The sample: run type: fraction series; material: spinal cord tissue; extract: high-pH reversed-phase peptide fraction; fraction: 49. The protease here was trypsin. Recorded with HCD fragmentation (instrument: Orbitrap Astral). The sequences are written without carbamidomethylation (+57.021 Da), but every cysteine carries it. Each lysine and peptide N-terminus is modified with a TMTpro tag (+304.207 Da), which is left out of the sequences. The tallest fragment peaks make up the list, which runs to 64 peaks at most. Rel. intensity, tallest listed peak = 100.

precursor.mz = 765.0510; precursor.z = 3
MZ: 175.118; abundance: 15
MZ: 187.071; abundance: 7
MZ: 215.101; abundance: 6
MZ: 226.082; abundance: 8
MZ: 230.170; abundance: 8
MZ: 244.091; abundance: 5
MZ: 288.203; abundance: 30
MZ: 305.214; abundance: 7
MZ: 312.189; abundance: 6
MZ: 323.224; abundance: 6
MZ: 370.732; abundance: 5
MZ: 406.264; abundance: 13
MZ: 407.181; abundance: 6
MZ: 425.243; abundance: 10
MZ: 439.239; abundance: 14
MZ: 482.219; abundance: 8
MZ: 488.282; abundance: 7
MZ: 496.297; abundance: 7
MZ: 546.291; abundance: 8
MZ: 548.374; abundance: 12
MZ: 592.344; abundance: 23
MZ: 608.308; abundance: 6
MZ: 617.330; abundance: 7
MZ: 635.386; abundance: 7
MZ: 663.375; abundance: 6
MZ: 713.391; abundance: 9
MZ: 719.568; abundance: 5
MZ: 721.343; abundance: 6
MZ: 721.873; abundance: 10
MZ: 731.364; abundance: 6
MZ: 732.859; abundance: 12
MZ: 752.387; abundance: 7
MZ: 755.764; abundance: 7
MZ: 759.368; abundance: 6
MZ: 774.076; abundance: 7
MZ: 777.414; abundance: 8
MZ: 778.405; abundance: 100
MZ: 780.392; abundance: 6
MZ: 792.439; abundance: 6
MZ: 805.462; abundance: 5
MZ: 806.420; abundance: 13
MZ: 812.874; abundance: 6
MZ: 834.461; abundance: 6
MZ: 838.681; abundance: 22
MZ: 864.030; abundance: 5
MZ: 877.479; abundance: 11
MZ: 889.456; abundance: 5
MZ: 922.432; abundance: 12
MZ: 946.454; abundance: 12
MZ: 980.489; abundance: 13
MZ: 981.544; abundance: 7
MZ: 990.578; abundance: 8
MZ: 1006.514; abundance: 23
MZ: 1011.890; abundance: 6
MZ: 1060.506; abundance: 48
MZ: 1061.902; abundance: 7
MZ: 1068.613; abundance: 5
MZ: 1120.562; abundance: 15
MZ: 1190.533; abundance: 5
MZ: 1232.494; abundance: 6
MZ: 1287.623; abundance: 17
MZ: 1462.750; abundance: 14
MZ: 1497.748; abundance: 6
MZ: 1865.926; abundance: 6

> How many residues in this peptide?
17 residues.

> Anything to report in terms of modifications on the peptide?
Nope.

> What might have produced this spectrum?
{"TWADVENLNSQNEAELR": "firm, 99%"}

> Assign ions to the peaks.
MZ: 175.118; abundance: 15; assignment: y1
MZ: 187.071; abundance: 7; assignment: int. AD
MZ: 215.101; abundance: 6; assignment: int. DV
MZ: 226.082; abundance: 8; assignment: int. EN-H2O
MZ: 230.170; abundance: 8; assignment: unassigned
MZ: 244.091; abundance: 5; assignment: int. EN
MZ: 288.203; abundance: 30; assignment: y2
MZ: 305.214; abundance: 7; assignment: tag ion
MZ: 312.189; abundance: 6; assignment: unassigned
MZ: 323.224; abundance: 6; assignment: unassigned
MZ: 370.732; abundance: 5; assignment: unassigned
MZ: 406.264; abundance: 13; assignment: b1
MZ: 407.181; abundance: 6; assignment: unassigned
MZ: 425.243; abundance: 10; assignment: unassigned
MZ: 439.239; abundance: 14; assignment: unassigned
MZ: 482.219; abundance: 8; assignment: unassigned
MZ: 488.282; abundance: 7; assignment: y4
MZ: 496.297; abundance: 7; assignment: unassigned
MZ: 546.291; abundance: 8; assignment: unassigned
MZ: 548.374; abundance: 12; assignment: unassigned
MZ: 592.344; abundance: 23; assignment: b2
MZ: 608.308; abundance: 6; assignment: unassigned
MZ: 617.330; abundance: 7; assignment: y5
MZ: 635.386; abundance: 7; assignment: a3
MZ: 663.375; abundance: 6; assignment: b3
MZ: 713.391; abundance: 9; assignment: unassigned
MZ: 719.568; abundance: 5; assignment: unassigned
MZ: 721.343; abundance: 6; assignment: unassigned
MZ: 721.873; abundance: 10; assignment: unassigned
MZ: 731.364; abundance: 6; assignment: y6
MZ: 732.859; abundance: 12; assignment: unassigned
MZ: 752.387; abundance: 7; assignment: unassigned
MZ: 755.764; abundance: 7; assignment: unassigned
MZ: 759.368; abundance: 6; assignment: p-NH3^3+
MZ: 774.076; abundance: 7; assignment: unassigned
MZ: 777.414; abundance: 8; assignment: unassigned
MZ: 778.405; abundance: 100; assignment: b4
MZ: 780.392; abundance: 6; assignment: unassigned
MZ: 792.439; abundance: 6; assignment: unassigned
MZ: 805.462; abundance: 5; assignment: unassigned
MZ: 806.420; abundance: 13; assignment: unassigned
MZ: 812.874; abundance: 6; assignment: unassigned
MZ: 834.461; abundance: 6; assignment: unassigned
MZ: 838.681; abundance: 22; assignment: unassigned
MZ: 864.030; abundance: 5; assignment: unassigned
MZ: 877.479; abundance: 11; assignment: b5
MZ: 889.456; abundance: 5; assignment: unassigned
MZ: 922.432; abundance: 12; assignment: unassigned
MZ: 946.454; abundance: 12; assignment: y8
MZ: 980.489; abundance: 13; assignment: unassigned
MZ: 981.544; abundance: 7; assignment: unassigned
MZ: 990.578; abundance: 8; assignment: unassigned
MZ: 1006.514; abundance: 23; assignment: b6
MZ: 1011.890; abundance: 6; assignment: unassigned
MZ: 1060.506; abundance: 48; assignment: y9
MZ: 1061.902; abundance: 7; assignment: unassigned
MZ: 1068.613; abundance: 5; assignment: unassigned
MZ: 1120.562; abundance: 15; assignment: b7
MZ: 1190.533; abundance: 5; assignment: unassigned
MZ: 1232.494; abundance: 6; assignment: unassigned
MZ: 1287.623; abundance: 17; assignment: y11
MZ: 1462.750; abundance: 14; assignment: unassigned
MZ: 1497.748; abundance: 6; assignment: y13-H2O
MZ: 1865.926; abundance: 6; assignment: unassigned

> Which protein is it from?
Myomegalin (PDE4DIP, Q5VU43), residues 72 to 88.

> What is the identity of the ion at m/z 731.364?
What appears at m/z 731.364 is y6, namely the last 6 residues (NEAELR), charge 1+.